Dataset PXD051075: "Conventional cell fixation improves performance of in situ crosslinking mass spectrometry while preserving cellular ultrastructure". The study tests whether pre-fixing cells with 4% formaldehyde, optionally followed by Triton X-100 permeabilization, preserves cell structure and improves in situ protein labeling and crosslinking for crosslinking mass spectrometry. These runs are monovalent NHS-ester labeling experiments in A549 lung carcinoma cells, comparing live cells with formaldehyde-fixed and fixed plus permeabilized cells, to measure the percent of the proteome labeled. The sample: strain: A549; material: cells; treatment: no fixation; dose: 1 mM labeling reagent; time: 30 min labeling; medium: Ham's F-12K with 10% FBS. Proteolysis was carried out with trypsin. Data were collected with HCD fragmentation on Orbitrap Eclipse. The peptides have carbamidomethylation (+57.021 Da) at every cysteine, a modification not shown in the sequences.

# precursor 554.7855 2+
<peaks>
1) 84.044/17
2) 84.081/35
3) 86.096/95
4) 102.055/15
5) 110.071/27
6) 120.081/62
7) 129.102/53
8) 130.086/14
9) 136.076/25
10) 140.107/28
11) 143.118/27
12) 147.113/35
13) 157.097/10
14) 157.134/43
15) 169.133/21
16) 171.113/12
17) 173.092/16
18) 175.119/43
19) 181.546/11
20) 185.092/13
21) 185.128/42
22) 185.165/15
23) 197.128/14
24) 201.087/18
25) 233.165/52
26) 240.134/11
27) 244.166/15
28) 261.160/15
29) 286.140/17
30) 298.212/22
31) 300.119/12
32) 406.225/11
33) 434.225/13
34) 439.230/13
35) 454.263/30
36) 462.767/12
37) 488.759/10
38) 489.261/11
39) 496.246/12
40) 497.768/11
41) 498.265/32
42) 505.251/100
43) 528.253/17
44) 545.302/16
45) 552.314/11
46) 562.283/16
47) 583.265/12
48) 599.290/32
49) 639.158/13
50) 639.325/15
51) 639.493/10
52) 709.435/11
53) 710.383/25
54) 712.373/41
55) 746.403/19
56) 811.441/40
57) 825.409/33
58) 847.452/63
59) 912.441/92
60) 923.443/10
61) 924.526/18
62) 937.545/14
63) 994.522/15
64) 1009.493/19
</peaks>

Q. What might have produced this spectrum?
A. {"VPSDSAITYR": "99%"}

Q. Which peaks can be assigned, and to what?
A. {"imm L/I": 86.096, "imm Y": 136.076, "a2": 169.133, "y1": 175.119, "b2": 197.128, "int. PSD": 300.119, "y3": 439.230, "y9-H2O++": 496.246, "y9++": 505.251, "y4": 552.314, "y6": 710.383, "y7": 825.409, "y8": 912.441, "y9": 1009.493}
Another precursor seems to contribute: ALIVLAHSER, charge 2, m/z 554.83; its peaks: b2 185.128, b3 298.212, y4 528.253, y5 599.290, y6 712.373, y7 811.441, y8 924.526